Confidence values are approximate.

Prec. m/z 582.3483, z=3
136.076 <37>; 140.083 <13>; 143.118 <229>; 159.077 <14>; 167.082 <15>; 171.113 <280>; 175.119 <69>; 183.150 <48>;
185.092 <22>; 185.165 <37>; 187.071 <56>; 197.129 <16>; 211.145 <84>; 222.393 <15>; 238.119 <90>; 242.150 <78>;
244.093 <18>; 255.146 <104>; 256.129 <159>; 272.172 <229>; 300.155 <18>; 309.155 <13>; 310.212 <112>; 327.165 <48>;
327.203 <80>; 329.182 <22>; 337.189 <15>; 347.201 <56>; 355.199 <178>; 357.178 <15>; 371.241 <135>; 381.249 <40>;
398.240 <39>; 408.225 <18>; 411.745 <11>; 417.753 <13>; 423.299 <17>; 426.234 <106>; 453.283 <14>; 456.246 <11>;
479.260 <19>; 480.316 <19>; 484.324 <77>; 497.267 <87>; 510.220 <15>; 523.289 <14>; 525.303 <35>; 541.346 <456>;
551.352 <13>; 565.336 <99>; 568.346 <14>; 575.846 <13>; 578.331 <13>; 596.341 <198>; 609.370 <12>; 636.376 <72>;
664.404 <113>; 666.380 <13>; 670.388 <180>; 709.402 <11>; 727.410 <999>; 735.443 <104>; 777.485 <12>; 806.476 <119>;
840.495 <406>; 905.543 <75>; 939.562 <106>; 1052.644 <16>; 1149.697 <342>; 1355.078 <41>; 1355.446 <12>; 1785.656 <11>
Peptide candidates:
#1 AVAPSAVPLVLGEGLVPR (firm, 99%)
Precursor error: -0.9 ppm; Share of listed intensity explained: 87%; Source protein: NADH:flavin oxidoreductase/NADH oxidase N-terminal domain-containing protein (SMACR_05119, A0A8S8ZSU6); Position in protein: 143-160; Organism: Sordaria macrospora; Precursor neutral mass: 1744.023 Da
Ion assignments:
a2 143.118
internal SA 159.077
internal PS-H2O 167.082
b2 171.113
y1 175.119
internal PL-CO 183.150
internal PS 185.092
internal GE 187.071
internal VP 197.129
internal PL 211.145
internal APS-H2O 238.119
b3 242.150
internal GEG 244.093
y2-NH3 255.146
internal APS 256.129
y2 272.172
internal LGE 300.155
internal VPL 310.212
internal APSA 327.165
internal VAPS 355.199
internal LGEG 357.178
y3 371.241
internal AVPL 381.249
a5 398.240
b5-H2O 408.225
y8-H2O++ 411.745
internal PLVL 423.299
b5 426.234
b6-H2O 479.260
internal PLVLG 480.316
y4 484.324
b6 497.267
y5 541.346
internal PSAVPL 565.336
a7 568.346
b7-H2O 578.331
b7 596.341
y6 670.388
y7-H2O 709.402
y7 727.410
b9 806.476
y8 840.495
b10 905.543
y9 939.562
y10 1052.644
y11 1149.697

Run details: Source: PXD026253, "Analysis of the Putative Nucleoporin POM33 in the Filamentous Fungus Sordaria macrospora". Sample from Sordaria macrospora. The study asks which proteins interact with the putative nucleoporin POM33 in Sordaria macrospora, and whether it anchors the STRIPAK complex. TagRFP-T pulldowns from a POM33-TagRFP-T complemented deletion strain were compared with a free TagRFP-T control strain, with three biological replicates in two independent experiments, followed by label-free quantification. Conditions of this sample: material: mycelium; medium: biomalt maize medium (BMM), liquid; time: 3 days growth; extract: anti-TagRFP-T pulldown, in-gel tryptic digest. Proteins were proteolysed with trypsin. Spectra from Q Exactive HF. Multiply charged fragments may be listed at their singly charged m/z, since the data were charge-deconvoluted.